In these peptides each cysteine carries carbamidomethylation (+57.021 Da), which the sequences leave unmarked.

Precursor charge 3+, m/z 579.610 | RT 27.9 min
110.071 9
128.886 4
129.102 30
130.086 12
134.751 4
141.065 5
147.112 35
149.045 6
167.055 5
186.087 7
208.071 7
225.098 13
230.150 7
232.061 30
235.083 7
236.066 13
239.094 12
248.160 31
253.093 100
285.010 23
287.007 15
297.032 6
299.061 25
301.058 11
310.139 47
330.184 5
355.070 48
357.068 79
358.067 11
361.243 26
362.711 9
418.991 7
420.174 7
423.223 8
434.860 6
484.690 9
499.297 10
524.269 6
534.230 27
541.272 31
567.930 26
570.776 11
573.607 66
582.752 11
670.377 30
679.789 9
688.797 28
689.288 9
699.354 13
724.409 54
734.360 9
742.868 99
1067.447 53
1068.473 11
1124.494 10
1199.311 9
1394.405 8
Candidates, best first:
* DHSNNDREVPPDLTK [0.99]
PTMs: none
Molecular formula: C71H113N23O28
Monoisotopic mass: 1735.8125 Da
Bond coverage: 10 of 14
Protein match: THO complex subunit 2 (THOC2, Q8NI27)
Peak assignments: 147.11: y1+, 248.16: y2+, 361.24: y3+, 670.38: y6+, 699.35: y12++, 742.87: y13++, 541.27: y14+++, 253.09: b2+, 420.17: b7++, 484.69: b8++, 1067.45: b9+, 534.23: b9++, 582.75: b10++, 688.80: b12++, 129.10: y1-H2O+, 130.09: y1-NH3+, 230.15: y2-H2O+, 734.36: y13-NH3++, 235.08: b2-H2O+, 679.79: b12-H2O++, 225.10: a2+, 573.61: p-H2O+++, 310.14: int(PPD), 423.22: int(EVPP), 524.27: int(PPDLT), 110.07: Imm-H

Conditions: Species sampled: Homo sapiens. Proteolytic enzyme: trypsin. Method used for fragmentation: HCD.